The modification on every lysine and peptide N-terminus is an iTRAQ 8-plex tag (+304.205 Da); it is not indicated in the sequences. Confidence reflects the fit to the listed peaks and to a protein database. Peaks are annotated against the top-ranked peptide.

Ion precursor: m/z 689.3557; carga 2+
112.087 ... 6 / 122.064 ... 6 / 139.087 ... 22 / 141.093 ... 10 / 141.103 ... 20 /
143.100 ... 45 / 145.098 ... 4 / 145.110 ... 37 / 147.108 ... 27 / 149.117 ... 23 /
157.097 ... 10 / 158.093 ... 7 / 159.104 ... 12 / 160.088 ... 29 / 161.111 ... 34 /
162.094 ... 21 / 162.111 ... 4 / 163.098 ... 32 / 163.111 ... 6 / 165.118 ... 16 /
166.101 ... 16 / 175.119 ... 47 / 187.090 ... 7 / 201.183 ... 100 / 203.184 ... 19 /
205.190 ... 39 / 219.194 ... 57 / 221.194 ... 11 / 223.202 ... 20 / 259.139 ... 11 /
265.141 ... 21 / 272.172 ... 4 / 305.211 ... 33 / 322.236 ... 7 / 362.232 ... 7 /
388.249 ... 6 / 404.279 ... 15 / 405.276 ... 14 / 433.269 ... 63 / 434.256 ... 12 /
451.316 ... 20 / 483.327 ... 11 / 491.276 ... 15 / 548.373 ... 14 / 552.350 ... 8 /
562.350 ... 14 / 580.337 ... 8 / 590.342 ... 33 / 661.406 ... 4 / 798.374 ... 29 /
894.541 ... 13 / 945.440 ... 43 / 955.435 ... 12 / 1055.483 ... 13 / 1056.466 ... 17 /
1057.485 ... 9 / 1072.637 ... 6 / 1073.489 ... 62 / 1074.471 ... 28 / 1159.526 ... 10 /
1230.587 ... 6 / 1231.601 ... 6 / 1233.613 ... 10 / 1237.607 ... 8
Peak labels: 112.087 -> imm(R-17), 158.093 -> y_1-17, 175.119 -> y_1, 259.139 -> y_2-17, 305.211 -> cleaved tag, 405.276 -> a_1, 433.269 -> b_1, 552.350 -> a_2, 580.337 -> b_2, 798.374 -> y_8, 945.440 -> y_9
Plausible peptides:
#1 QFGGSSSFTR, probability 0.90
Modifications: only the fixed ones; Formula: C53[13C]7H92N17[15N]O19; Monoisotopic mass: 1376.6991 Da; Intensity explained: 21%; Backbone bonds with an ion: 3 of 9; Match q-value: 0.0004

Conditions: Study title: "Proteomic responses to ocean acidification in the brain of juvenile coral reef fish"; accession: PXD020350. The biological source of the sample is Acanthochromis polyacanthus. The study examines how elevated CO2 (short-term, long-term developmental and inter-generational exposure) affects the brain proteome of 5-week-old juvenile spiny damselfish whose parents were either behaviourally sensitive or tolerant to elevated CO2. Pools of three brains per treatment and parental phenotype were labelled with iTRAQ 8-plex, giving two experiments (two family lines) each mixing four CO2 treatments for two parental phenotypes. Sample conditions: material: whole brain; time: juvenile, 5 weeks old; extract: protein, tryptic peptides, SCX fractionated; mixed channels: control and elevated CO2 (short-term, long-term, inter-generational) for sensitive and tolerant parental phenotypes. The proteins were cleaved with trypsin. Which instrument? Q Exactive HF.